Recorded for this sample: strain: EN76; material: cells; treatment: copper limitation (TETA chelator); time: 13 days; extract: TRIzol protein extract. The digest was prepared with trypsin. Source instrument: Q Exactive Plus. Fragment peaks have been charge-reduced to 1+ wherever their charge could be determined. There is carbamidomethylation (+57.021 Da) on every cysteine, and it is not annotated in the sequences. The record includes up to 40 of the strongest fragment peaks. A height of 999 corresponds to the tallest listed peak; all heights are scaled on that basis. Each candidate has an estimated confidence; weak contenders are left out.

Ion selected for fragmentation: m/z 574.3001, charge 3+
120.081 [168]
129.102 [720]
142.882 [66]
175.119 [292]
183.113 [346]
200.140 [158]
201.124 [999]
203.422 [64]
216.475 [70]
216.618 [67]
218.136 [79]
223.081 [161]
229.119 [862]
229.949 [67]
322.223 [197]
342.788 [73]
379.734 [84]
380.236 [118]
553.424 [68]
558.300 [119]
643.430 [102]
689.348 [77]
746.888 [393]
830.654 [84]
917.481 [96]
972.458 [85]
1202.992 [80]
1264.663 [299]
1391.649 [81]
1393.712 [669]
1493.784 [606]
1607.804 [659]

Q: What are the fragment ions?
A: y1 +R at 175.119 | y5 at 643.430 | y5(2+) at 322.223 | y6(2+) +D at 379.734 | y10 at 1264.663 | y11 +E at 1393.712 | y12(2+) +V at 746.888 | y13 +D at 1607.804 | b2 +LD at 229.119 | a2 at 201.124 | internal-KA at 200.140

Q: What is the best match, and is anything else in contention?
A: LDVEDYLDDLKARR
ID confidence: high, 99%

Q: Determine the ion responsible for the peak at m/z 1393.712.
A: m/z 1393.712 is y11: the last 11 residues (EDYLDDLKARR), charge 1+.